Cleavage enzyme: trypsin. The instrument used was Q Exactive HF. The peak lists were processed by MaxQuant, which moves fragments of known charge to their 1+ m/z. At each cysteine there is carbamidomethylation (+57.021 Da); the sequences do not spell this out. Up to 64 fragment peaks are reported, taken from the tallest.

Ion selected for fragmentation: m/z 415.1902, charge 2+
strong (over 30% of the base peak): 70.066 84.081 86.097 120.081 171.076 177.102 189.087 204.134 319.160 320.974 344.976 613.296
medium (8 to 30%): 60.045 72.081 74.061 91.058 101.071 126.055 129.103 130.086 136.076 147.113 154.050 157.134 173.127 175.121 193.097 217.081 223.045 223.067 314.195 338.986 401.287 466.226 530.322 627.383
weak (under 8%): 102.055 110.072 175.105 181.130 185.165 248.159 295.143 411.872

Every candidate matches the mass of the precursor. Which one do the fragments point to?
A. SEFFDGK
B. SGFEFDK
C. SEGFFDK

SEFFDGK (A). The number of matched b and y ions is 6 for A, 1 for B and 3 for C.

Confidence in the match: high
Matched peaks: a1 (60.045), imm K-NH3 (84.081), imm E (102.055), imm F (120.081), y1-H2O (129.103), y1-NH3 (130.086), y1 (147.113), a2 (189.087), y2 (204.134), b2 (217.081), y3 (319.160), y4 (466.226), y5 (613.296)